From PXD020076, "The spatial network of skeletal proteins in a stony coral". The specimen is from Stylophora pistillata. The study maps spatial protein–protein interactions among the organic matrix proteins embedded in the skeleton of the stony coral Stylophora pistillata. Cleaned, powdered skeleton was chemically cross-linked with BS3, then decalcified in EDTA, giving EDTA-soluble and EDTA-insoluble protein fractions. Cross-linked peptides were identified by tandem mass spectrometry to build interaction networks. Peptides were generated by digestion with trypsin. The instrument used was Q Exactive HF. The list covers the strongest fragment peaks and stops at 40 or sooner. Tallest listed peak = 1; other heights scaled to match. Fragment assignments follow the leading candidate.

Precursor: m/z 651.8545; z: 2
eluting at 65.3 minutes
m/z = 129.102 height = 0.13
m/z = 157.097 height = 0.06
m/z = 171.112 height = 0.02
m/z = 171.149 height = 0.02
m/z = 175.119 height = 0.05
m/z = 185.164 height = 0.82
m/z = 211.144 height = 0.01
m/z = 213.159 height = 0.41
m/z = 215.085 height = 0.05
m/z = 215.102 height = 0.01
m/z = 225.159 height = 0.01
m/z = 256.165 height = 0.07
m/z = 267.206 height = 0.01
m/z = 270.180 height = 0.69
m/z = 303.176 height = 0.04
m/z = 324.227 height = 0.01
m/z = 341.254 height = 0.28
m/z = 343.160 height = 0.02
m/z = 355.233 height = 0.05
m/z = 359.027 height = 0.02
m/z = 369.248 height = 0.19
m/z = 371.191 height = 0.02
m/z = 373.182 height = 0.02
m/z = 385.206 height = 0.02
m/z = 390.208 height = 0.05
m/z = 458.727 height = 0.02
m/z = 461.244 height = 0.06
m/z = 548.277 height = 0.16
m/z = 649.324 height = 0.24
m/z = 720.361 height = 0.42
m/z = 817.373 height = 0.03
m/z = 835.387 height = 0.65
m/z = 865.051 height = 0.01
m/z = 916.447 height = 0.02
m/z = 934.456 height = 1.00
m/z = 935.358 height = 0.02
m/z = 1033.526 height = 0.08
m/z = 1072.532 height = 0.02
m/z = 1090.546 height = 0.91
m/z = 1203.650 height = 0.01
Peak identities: GV-CO internal (129.102), GV internal (157.097), IG internal (171.112), y1 (175.119), a2 (185.164), b2 (213.159), VN[+0.9840] internal (215.102), GVV internal (256.165), b3 (270.180), y3 (303.176), a4 (341.254), b4 (369.248), GVVN[+0.9840] internal (371.191), y4-NH3 (373.182), VVN[+0.9840]A internal (385.206), y4 (390.208), y10-H2O^2 (458.727), y5 (461.244), y6 (548.277), y7 (649.324), y8 (720.361), y9-H2O (817.373), y9 (835.387), y10-H2O (916.447), y10 (934.456), y11 (1033.526), y12-H2O (1072.532), y12 (1090.546)
Candidate: VIGVVN[+0.9840]ATSASGAR
Probability: 0.99
Theoretical neutral mass: 1301.6939 Da; Error: +0.4 ppm; Intensity explained: 96%; Neutral mass: 1301.694 Da